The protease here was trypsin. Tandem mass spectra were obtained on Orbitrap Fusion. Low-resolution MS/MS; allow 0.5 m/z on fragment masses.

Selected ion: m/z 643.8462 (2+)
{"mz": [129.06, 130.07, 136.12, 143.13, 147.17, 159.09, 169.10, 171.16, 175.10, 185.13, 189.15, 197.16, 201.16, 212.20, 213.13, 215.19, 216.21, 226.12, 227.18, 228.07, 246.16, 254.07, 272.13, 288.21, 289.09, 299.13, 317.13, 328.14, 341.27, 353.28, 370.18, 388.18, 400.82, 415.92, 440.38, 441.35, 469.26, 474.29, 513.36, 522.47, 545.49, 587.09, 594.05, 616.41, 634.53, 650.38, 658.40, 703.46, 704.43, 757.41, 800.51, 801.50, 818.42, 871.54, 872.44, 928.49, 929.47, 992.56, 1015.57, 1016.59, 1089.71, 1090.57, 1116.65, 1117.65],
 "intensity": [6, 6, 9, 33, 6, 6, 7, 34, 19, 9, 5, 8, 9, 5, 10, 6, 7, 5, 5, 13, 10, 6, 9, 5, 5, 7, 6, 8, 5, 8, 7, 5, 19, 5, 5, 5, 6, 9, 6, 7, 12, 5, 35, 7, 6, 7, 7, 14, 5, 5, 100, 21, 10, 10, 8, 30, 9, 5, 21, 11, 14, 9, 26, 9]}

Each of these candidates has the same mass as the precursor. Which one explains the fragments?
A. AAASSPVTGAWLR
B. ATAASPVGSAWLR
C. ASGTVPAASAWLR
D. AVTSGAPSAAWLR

Select D (AVTSGAPSAAWLR). Ion types: b and y; matched: 7 for A, 5 for B, 12 for C and 15 for D.

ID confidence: near certain, 99%
Peak assignments:
175.10	y1
288.21	y2
474.29	y3
545.49	y4
616.41	y5
703.46	y6
800.51	y7
400.82	y7^2+
871.54	y8
928.49	y9
1015.57	y10
1116.65	y11
171.16	b2
272.13	b3
341.27	b4-H2O
469.26	b6-H2O
143.13	a2
388.18	a5
159.09	immonium W
704.43	y6 M+1
801.50	y7 M+1
929.47	y9 M+1
1016.59	y10 M+1
1117.65	y11 M+1